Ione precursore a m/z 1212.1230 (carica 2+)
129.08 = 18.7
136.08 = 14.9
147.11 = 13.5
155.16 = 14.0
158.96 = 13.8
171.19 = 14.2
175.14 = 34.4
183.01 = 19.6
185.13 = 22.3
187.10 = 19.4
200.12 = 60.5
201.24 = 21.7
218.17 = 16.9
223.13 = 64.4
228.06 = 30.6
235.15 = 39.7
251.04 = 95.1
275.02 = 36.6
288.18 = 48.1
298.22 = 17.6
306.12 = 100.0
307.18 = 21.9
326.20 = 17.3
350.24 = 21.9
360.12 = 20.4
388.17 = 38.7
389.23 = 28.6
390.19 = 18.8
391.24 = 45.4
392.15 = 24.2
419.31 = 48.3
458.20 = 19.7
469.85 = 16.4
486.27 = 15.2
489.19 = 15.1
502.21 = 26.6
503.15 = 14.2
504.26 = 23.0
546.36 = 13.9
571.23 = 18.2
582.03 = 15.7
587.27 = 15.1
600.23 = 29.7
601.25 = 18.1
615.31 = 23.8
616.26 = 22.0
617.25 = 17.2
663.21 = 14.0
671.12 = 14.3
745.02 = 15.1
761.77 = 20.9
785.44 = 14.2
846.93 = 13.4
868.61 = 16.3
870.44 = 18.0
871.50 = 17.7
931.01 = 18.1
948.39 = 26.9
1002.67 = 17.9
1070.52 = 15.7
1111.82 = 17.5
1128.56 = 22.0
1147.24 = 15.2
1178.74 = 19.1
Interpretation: APHLPFDATMTEELGQNALVIR (very likely, 90%)
Modifications: none | Chemical formula: C107H171N29O33S | Calculated mass: 2422.2315 Da | Precursor error: -0.0 ppm | Intensity explained: 20%
Peak assignments:
175.14 y1
288.18 y2
306.12 b3
391.24 a4
419.31 b4
571.23 y5
663.21 b6
870.44 y8

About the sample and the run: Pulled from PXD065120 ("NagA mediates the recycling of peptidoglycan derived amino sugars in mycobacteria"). Species sampled: Mycolicibacterium smegmatis. Conditions of this sample: material: whole cells; medium: Middlebrook 7H9; time: mid-exponential phase (OD600 0.8); genotype: wild type. The protease here was trypsin. What were the spectra measured on? Orbitrap Fusion. Fragments were measured at unit resolution, so match them within 0.5 m/z.